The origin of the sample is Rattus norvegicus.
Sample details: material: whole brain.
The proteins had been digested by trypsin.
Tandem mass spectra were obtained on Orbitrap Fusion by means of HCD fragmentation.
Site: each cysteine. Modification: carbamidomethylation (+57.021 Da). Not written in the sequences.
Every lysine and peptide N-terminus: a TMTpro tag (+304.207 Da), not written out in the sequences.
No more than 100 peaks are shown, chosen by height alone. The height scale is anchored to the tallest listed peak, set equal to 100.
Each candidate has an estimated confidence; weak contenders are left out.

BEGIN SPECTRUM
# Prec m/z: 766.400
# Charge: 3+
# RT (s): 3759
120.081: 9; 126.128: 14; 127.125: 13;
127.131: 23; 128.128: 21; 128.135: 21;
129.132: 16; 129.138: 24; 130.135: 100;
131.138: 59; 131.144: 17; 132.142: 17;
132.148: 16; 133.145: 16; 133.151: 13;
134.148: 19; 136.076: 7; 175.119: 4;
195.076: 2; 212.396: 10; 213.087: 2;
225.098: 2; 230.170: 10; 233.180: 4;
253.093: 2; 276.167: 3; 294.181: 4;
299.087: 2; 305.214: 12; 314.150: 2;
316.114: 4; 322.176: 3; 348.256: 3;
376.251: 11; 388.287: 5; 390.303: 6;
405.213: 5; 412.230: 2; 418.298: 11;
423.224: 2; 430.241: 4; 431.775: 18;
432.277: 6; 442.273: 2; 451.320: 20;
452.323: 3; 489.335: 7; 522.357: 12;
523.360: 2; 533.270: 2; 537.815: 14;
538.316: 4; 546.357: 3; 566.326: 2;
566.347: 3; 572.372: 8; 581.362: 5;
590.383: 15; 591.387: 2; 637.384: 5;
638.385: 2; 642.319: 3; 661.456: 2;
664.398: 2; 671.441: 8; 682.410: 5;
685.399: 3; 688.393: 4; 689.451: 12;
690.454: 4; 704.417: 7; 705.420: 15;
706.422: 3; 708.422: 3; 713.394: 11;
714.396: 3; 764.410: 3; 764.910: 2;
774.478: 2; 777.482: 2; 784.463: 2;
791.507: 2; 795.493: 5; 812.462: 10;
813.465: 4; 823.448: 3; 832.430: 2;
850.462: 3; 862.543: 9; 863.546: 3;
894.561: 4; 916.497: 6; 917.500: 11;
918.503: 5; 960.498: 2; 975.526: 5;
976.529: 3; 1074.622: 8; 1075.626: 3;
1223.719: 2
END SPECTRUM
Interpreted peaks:
mz,ion
451.320,y1
566.347,y2
637.384,y3
708.422,y4
823.448,y5
412.230,y5(2+)
960.498,y6
566.326,b3
713.394,b4
812.462,b5
975.526,b6
685.399,a4
784.463,a5
120.081,immonium F
136.076,immonium Y
305.214,tag ion
126.128,tag reporter
127.125,tag reporter
127.131,tag reporter
128.128,tag reporter
128.135,tag reporter
129.132,tag reporter
129.138,tag reporter
130.135,tag reporter
131.138,tag reporter
131.144,tag reporter
132.142,tag reporter
132.148,tag reporter
133.145,tag reporter
133.151,tag reporter
134.148,tag reporter
452.323,y1 iso1
638.385,y3 iso1
714.396,b4 iso1
813.465,b5 iso1
976.529,b6 iso1
Candidates:
* GFGFVYFQSHDAADK (confidence 99%)
Formula: C95[13C]14H155N21[15N]4O29 | Intensity explained: 60% | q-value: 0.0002 | From protein: Heterogeneous nuclear ribonucleoprotein A0 (Hnrnpa0, A0ABK0LU98) | Position in protein: 140-154 | Neutral mass: 2296.178 Da | Order taken from the database: G1-G3, F7-S9
Likely also present: LYTLVLTDPDAPSRK (3+), giving b2 581.362, b3 682.410, y4 791.507, b4 795.493, y5 862.543, b5 894.561, y7 1074.622, b8 1223.719